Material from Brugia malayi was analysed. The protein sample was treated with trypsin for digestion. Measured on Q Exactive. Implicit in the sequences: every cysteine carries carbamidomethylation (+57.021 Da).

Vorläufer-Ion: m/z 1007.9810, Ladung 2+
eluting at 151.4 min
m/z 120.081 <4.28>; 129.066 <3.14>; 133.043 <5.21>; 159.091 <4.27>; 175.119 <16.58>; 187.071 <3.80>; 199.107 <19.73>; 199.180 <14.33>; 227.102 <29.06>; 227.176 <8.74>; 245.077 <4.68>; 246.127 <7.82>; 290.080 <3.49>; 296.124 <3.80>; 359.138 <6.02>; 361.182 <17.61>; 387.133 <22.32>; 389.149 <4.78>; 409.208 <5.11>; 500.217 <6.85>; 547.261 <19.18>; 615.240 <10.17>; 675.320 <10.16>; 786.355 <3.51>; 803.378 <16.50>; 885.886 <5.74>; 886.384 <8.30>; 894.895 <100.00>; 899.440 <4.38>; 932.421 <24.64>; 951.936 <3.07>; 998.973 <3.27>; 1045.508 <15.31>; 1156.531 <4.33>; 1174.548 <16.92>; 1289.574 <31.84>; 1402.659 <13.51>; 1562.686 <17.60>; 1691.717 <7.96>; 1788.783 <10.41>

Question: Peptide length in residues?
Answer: 16 residues in total.

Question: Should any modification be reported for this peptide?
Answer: No modifications to list.

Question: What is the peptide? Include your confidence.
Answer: LLPECLDELEQQWGER (secure, 99%)

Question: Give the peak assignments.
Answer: y14²⁺ 894.895, y10 1289.574, internal PE 227.102, y7 932.421, internal PEC 387.133, internal PE-CO 199.107, y4 547.261, y3 361.182, y12 1562.686, y9 1174.548, y1 175.119, y6 803.378, y8 1045.508, a2 199.180, y11 1402.659, y14 1788.783, internal PECLD 615.240, y5 675.320, b2 227.176, y14-NH3²⁺ 886.384, y13 1691.717, internal LPEC 500.217, y14-H2O²⁺ 885.886, C(cam) immonium 133.043, internal CLD 389.149, internal DE 245.077, y9-H2O 1156.531, W immonium 159.091, internal GE 187.071, y6-NH3 786.355, internal EC 290.080, prec-H2O²⁺ 998.973

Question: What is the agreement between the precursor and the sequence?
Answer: m/z (calc) = 1007.9806; error = +0.4 ppm.

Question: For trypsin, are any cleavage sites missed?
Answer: No, none.

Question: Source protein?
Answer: V-type proton ATPase subunit E (bma-vha-8, A0A1U7F175), residues 147 to 162.

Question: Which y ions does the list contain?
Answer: y1, y3, y4, y5, y6, y7, y8, y9, y10, y11, y12, y13 and y14.